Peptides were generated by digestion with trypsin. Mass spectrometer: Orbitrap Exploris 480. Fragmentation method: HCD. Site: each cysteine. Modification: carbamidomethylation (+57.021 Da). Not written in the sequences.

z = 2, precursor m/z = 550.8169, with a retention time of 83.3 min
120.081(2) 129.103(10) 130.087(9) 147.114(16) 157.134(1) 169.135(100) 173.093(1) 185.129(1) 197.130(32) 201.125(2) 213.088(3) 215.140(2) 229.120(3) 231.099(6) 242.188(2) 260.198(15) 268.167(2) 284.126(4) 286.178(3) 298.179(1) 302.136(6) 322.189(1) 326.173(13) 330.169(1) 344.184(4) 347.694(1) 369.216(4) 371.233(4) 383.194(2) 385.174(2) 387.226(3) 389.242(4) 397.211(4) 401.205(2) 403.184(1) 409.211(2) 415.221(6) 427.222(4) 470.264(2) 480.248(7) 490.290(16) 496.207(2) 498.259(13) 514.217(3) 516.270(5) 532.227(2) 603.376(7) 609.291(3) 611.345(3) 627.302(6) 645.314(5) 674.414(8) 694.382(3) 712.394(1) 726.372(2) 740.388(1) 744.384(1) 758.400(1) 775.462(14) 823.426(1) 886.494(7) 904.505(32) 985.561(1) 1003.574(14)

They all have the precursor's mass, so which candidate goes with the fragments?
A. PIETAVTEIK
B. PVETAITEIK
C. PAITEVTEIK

Candidate B, PVETAITEIK.

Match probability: 99%
Matched peaks:
129.103  y1-H2O
130.087  y1-NH3
147.114  y1
157.134  int(AI-CO)
169.135  a2
173.093  int(TA)
185.129  int(AI)
197.130  b2
201.125  int(VE-CO)
213.088  int(ET-H2O)
215.140  int(IT)
229.120  int(VE)
231.099  int(ET)
242.188  y2-H2O
260.198  y2
268.167  int(TAI-H2O)
284.126  int(ETA-H2O)
286.178  int(TAI)
298.179  a3
302.136  int(ETA)
326.173  b3
330.169  int(VET)
344.184  int(ITE)
371.233  y3-H2O
387.226  int(TAIT)
389.242  y3
401.205  int(VETA)
409.211  b4-H2O
415.221  int(ETAI)
427.222  b4
470.264  a5
480.248  b5-H2O
490.290  y4
498.259  b5
603.376  y5
611.345  b6
674.414  y6
694.382  b7-H2O
712.394  b7
775.462  y7
823.426  b8-H2O
886.494  y8-H2O
904.505  y8
985.561  y9-H2O
1003.574  y9